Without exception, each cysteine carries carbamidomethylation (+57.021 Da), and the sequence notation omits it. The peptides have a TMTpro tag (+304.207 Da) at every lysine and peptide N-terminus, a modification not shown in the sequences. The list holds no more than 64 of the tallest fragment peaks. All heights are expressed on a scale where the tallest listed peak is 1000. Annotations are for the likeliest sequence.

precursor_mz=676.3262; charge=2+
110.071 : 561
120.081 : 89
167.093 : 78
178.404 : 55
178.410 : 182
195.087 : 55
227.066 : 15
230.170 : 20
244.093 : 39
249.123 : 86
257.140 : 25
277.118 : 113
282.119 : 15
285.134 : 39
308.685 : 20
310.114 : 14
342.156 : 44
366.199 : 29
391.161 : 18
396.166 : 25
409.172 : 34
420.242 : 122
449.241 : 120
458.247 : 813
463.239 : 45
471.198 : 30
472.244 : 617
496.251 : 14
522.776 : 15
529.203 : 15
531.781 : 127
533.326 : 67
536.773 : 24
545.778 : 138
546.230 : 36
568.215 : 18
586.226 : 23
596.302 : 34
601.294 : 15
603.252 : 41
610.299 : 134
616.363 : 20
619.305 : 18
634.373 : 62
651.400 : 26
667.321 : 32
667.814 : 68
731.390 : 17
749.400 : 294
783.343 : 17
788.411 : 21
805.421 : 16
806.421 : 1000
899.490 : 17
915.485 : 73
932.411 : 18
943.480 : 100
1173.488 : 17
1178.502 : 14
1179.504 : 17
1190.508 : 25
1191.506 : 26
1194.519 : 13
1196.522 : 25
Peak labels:
y3	409.17
y4	546.23
y5	603.25
y8	932.41
b1	420.24
b2	533.33
b3	634.37
b4	749.40
b5	806.42
b6	943.48
b6^2	472.24
b7^2	545.78
b8^2	610.30
y2-H2O	244.09
y3-H2O	391.16
y4-NH3	529.20
y5-NH3	586.23
b3-H2O	616.36
b4-H2O	731.39
b5-H2O	788.41
b6-H2O^2	463.24
b7-H2O^2	536.77
b8-H2O^2	601.29
a6	915.49
prec-H2O^2	667.32
prec-NH3^2	667.81
internal GH-CO	167.09
internal GH	195.09
internal FE-CO	249.12
internal HF-CO	257.14
internal FE	277.12
internal HF	285.13
internal DGH	310.11
internal GHF	342.16
internal GHFE	471.20
imm(H)	110.07
imm(F)	120.08
Shortlist:
#1 DLTDGHFEN, 99%
Mods: only the fixed ones
Backbone bonds with an ion: 8 of 8
Neutral mass: 1350.638 Da
Specificity: one end was not made by the enzyme

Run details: The sample is from Homo sapiens. Conditions of this sample: strain: HCT116; material: cell lysate; extract: soluble fraction after 48-58 °C heat gradient; multiplexed treatments: water control, O-acetyl-ADP-ribose, ADP-ribose, nicotinamide, NAD, AMP (1 mM each). Protein cleavage by trypsin. Which instrument and fragmentation? Orbitrap Fusion Lumos and HCD.